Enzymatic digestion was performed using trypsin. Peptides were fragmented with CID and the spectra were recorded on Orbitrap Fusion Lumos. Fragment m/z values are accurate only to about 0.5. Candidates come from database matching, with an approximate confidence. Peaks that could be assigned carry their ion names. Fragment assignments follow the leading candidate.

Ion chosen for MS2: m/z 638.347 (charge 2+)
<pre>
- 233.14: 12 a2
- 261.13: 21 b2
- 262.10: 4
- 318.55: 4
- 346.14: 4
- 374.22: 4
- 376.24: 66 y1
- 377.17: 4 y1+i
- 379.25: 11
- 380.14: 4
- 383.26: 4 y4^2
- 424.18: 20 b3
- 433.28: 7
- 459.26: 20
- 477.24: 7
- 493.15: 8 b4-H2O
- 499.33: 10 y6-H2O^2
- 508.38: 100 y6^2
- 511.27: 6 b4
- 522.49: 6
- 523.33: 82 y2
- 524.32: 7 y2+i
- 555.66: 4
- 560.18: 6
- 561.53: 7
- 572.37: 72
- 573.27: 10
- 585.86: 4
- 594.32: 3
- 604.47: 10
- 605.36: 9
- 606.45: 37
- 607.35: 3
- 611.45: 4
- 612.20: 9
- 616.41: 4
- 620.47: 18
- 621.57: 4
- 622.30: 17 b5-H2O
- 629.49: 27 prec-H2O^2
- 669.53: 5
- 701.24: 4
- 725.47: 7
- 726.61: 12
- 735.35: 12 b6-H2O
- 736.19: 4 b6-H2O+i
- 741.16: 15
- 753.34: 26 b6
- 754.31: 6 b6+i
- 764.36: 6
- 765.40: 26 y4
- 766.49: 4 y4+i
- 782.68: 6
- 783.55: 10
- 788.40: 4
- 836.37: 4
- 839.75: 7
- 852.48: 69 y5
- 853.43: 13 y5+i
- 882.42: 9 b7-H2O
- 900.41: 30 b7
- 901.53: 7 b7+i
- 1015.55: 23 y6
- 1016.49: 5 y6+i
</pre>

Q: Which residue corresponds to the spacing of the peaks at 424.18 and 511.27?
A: Measured gap 87.09 versus residue mass 87.03: a match to serine (S).

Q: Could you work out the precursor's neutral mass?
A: Neutral mass = 2 × (m/z − 1.00728) = 1274.679 Da.

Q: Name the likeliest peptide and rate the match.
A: FLYSELM[+15.9949]K[+229.1629] (99%)